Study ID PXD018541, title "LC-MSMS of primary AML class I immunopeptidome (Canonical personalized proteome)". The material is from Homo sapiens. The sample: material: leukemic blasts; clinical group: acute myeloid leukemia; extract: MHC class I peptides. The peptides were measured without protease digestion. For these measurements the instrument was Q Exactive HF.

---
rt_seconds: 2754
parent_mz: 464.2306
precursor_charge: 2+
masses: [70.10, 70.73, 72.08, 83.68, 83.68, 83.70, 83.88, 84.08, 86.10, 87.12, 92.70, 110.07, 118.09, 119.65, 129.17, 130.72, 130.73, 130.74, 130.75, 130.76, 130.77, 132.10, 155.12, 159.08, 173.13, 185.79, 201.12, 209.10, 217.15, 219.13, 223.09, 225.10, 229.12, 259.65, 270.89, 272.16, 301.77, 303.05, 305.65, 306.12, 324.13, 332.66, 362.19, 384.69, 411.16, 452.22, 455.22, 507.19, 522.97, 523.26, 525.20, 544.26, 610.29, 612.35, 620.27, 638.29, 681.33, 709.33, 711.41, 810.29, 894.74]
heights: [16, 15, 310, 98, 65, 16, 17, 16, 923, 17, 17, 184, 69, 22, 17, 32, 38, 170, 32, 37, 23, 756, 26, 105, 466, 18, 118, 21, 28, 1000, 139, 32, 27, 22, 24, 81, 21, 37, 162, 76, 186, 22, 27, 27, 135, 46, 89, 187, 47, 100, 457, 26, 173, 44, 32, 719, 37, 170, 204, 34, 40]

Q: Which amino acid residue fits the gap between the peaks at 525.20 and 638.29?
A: Gap: 113.09 | Match: leucine or isoleucine (L/I) | Residue mass: 113.08

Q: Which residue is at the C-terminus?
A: Leucine or isoleucine, L/I.

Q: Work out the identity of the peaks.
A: y1 (132.10) | y2 (219.13) | b3 (324.13) | b4 (411.16) | b5 (525.20) | b6 (638.29) | b7 (709.33) | y2-H2O (201.12) | y3-H2O (272.16) | y7-H2O++ (362.19) | b3-H2O (306.12) | b5-H2O (507.19) | b6-H2O (620.27) | a2 (159.08) | a6 (610.29) | a7 (681.33) | prec-H2O++ (455.22) | internal-AH (209.10) | internal-HS (225.10) | internal-HSNL (452.22) | imm(L/I) (86.10) | imm(H) (110.07)

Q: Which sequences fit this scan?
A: DAHSNLASI
Conf.: 99%
Other contenders: -